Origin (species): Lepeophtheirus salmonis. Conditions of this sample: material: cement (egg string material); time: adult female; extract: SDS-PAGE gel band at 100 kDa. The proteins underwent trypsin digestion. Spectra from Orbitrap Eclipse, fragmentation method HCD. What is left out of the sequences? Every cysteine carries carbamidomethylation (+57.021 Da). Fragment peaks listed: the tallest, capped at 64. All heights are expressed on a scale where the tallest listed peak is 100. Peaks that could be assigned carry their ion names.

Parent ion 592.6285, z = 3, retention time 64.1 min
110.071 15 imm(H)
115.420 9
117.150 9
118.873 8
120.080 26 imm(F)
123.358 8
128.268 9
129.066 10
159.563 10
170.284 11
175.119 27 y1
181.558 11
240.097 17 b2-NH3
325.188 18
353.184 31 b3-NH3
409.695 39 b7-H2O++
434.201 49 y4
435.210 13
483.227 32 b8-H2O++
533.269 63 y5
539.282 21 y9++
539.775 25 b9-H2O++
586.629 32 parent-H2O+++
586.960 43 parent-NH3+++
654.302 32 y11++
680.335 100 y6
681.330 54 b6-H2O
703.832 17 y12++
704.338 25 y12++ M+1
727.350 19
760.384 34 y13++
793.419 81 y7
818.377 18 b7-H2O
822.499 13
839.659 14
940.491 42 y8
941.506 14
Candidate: QQLVDDHFLFVSGDR (high, 99%)
Modified residues: none
Calculated mass: 1774.8638 Da
Intensity explained: 82%
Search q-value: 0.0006
Measured neutral mass: 1774.864 Da
Order taken from the database: S12-D14